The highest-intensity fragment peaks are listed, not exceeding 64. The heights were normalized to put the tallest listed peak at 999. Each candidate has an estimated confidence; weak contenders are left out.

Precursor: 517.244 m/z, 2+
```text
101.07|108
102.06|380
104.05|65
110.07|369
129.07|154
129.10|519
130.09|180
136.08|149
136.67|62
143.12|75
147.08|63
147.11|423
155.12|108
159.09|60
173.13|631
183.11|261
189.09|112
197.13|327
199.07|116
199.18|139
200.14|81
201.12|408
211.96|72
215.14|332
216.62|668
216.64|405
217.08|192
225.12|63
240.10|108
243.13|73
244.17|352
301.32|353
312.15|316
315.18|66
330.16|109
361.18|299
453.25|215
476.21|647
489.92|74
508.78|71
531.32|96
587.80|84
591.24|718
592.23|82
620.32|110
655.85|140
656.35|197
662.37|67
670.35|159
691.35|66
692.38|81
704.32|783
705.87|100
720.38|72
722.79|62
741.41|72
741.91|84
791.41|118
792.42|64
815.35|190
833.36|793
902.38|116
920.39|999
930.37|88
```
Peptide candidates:
#1 LSELDDRAD (99%)
Modifications: none | Elemental formula: C41H68N12O19 | Calculated monoisotopic mass: 1032.4724 Da | Backbone bonds with an ion: 6 of 8 | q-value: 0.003 | Precursor neutral mass: 1032.473 Da
Fragment assignments:
```text
101.07|108 [?]
102.06|380 [Imm-E]
104.05|65 [?]
110.07|369 [?]
129.07|154 [?]
129.10|519 [?]
130.09|180 [?]
136.08|149 [?]
136.67|62 [?]
143.12|75 [?]
147.08|63 [?]
147.11|423 [?]
155.12|108 [?]
159.09|60 [?]
173.13|631 [a2]
183.11|261 [b2-H2O]
189.09|112 [internal SE-CO]
197.13|327 [?]
199.07|116 [internal SE-H2O]
199.18|139 [?]
200.14|81 [?]
201.12|408 [b2]
211.96|72 [?]
215.14|332 [internal EL-CO]
216.62|668 [?]
216.64|405 [?]
217.08|192 [internal SE]
225.12|63 [internal EL-H2O]
240.10|108 [?]
243.13|73 [internal EL]
244.17|352 [?]
301.32|353 [?]
312.15|316 [b3-H2O]
315.18|66 [?]
330.16|109 [b3]
361.18|299 [y3]
453.25|215 [?]
476.21|647 [y4]
489.92|74 [?]
508.78|71 [?]
531.32|96 [?]
587.80|84 [?]
591.24|718 [y5]
592.23|82 [?]
620.32|110 [?]
655.85|140 [?]
656.35|197 [?]
662.37|67 [?]
670.35|159 [?]
691.35|66 [?]
692.38|81 [?]
704.32|783 [y6]
705.87|100 [?]
720.38|72 [?]
722.79|62 [?]
741.41|72 [?]
741.91|84 [?]
791.41|118 [?]
792.42|64 [?]
815.35|190 [y7-H2O]
833.36|793 [y7]
902.38|116 [y8-H2O]
920.39|999 [y8]
930.37|88 [?]
```

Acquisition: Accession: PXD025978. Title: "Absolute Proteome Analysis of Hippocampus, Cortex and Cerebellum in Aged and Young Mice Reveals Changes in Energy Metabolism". The sample was taken from Mus musculus. Experimental condition: strain: C57BL/10J; extract: SDS lysate, MED FASP LysC and trypsin digest. Enzyme used for proteolysis: trypsin. Precursors were fragmented using HCD; instrument: Q Exactive HF.